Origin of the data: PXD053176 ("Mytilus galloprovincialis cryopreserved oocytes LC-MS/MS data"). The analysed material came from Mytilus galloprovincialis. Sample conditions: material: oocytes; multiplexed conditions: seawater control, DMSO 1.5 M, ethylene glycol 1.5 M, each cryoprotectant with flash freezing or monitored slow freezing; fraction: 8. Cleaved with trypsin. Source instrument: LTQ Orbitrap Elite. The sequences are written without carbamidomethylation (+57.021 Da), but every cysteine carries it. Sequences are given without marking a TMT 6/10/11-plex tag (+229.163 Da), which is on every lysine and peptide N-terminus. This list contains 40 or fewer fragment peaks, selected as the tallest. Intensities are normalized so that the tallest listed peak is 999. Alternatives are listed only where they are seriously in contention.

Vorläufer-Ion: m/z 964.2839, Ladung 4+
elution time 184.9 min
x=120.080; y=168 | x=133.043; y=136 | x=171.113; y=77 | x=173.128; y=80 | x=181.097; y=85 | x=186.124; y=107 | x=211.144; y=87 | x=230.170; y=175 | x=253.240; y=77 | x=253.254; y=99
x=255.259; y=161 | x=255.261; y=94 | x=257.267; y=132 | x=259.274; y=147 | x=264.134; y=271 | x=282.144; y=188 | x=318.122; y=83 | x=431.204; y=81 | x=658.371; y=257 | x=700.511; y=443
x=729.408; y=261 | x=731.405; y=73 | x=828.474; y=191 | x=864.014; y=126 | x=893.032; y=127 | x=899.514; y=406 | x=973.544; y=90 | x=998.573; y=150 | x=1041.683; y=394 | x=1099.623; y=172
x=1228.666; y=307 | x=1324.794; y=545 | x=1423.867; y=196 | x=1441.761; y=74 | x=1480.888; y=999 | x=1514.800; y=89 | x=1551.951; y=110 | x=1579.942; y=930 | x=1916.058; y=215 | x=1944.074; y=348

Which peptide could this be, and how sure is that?
#1 LKPPFPADVGVFGCPTTVANVETVAVAPIICR, 0.99

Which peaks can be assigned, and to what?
[(120.08, "immonium F"), (133.04, "immonium C(cam)"), (171.11, "internal VA"), (211.14, "internal PI"), (230.17, "intact tag"), (318.12, "y2-17"), (431.20, "y3-17"), (658.37, "y5"), (700.51, "b2"), (729.41, "y6"), (828.47, "y7"), (864.01, "b12^2+"), (899.51, "y8"), (998.57, "y9"), (1041.68, "b5"), (1099.62, "y10"), (1228.67, "y11"), (1324.79, "b8"), (1423.87, "b9"), (1441.76, "y13"), (1480.89, "b10"), (1551.95, "a11"), (1579.94, "b11"), (1944.07, "b14")]

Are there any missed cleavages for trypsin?
None present.

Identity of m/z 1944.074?
Peak m/z 1944.074 -> b14: the first 14 residues (LKPPFPADVGVFGC), charge 1+.

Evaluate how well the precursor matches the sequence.
The error is +0.6 ppm relative to the theoretical m/z of 964.2833.